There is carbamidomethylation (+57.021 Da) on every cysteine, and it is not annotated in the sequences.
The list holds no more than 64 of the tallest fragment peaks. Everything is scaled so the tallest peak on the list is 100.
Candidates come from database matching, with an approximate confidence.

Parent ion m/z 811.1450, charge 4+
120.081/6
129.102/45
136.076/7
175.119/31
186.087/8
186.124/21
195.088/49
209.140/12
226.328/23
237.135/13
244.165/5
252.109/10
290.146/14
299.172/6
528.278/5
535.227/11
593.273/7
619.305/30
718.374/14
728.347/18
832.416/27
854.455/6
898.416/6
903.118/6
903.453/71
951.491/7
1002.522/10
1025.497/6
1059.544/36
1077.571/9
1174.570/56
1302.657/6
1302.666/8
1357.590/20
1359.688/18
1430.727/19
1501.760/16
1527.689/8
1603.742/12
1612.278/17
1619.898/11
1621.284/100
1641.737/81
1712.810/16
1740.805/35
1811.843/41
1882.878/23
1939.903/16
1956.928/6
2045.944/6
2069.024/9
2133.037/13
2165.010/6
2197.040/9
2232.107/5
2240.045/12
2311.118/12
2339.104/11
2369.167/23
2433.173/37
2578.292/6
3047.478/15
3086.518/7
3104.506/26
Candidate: HGGPADEERHVGDLGNVAAGKDGVANVSIEDR
P(correct): 99%
PTMs: none
Formula: C133H213N45O50
Calculated mass: 3240.5508 Da
Matched intensity: 77%
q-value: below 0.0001
Assignments:
* 175.12 = y(1)
* 186.09 = internal-AN
* 186.12 = internal-GK
* 195.09 = b(2)
* 209.14 = internal-HV-CO
* 237.14 = internal-HV
* 252.11 = b(3)
* 290.15 = y(2)
* 299.17 = internal-VAAG
* 535.23 = b(6)
* 593.27 = b(11)(2+)
* 619.31 = y(5)
* 718.37 = y(6)
* 728.35 = b(22)(3+)
* 832.42 = y(7)
* 903.12 = y(26)(3+)
* 903.45 = y(8)
* 1002.52 = y(9)
* 1025.50 = b(21)-H2O(2+)
* 1059.54 = y(10)
* 1174.57 = y(11)
* 1302.67 = y(12)
* 1357.59 = b(13)
* 1359.69 = y(13)
* 1430.73 = y(14)
* 1501.76 = y(15)
* 1527.69 = b(15)
* 1621.28 = p(2+)
* 1641.74 = b(16)
* 1712.81 = a(17)
* 1740.81 = b(17)
* 1811.84 = b(18)
* 1882.88 = b(19)
* 1939.90 = b(20)
* 2165.01 = b(22)-H2O
* 2240.05 = b(23)
* 2311.12 = a(24)
* 2339.10 = b(24)
* 2578.29 = y(25)
* 3047.48 = y(30)
* 3104.51 = y(31)

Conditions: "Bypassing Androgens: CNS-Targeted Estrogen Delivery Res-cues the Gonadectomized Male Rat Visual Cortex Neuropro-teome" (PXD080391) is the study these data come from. The sample analysed here came from Rattus norvegicus. Conditions of this sample: strain: Brown Norway; material: visual cortex. Proteins were digested with trypsin. The data come from Orbitrap Exploris 480.